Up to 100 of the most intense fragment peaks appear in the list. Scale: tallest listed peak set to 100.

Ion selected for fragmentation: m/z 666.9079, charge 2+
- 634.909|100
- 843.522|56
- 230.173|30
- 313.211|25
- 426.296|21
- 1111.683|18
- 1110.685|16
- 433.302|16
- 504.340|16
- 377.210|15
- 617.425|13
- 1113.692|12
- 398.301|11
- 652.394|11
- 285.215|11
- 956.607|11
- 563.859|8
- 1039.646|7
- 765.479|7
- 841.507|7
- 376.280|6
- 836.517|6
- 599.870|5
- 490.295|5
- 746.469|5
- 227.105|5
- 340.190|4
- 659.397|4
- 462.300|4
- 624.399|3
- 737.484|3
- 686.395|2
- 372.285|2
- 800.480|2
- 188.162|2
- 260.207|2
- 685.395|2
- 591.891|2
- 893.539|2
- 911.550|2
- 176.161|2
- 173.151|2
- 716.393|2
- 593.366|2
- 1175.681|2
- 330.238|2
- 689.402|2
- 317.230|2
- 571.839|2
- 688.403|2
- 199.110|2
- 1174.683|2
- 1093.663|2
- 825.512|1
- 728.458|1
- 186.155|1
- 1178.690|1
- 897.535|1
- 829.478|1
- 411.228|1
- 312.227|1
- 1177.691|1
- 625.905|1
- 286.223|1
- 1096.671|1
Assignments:
| m/z | ion |
|---|---|
| 376.280 | y1 |
| 433.302 | y2 |
| 504.340 | y3 |
| 617.425 | y4 |
| 746.469 | y5 |
| 843.522 | y6 |
| 956.607 | y7 |
| 377.210 | b1 |
| 490.295 | b2 |
| 716.393 | b4 |
| 829.478 | b5 |
| 728.458 | y5-H2O |
| 825.512 | y6-H2O |
| 426.296 | b2-CH4SO |
| 652.394 | b4-CH4SO |
| 765.479 | b5-CH4SO |
| 836.517 | b6-CH4SO |
| 893.539 | b7-CH4SO |
| 462.300 | a2 |
| 634.909 | precursor-CH4SO++ |
| 340.190 | internal LPE |
| 411.228 | internal PELA |
| 230.173 | tag ion |
Match: (tmt)-M(ox)LPELAGK(tmt)
Est. probability: 0.99
Monoisotopic mass: 1331.7889 Da
Error: +9.3 ppm
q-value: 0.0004
Protein match: Band 7 protein (Dhaf_3314, B8G2I2)
Measured neutral mass: 1331.801 Da

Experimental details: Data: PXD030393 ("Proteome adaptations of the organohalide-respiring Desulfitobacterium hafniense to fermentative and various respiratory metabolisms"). Organism of origin: Desulfitobacterium hafniense DCB-2. Proteolysis was carried out with trypsin. The spectra come from Orbitrap Fusion Lumos, and fragmentation was by HCD.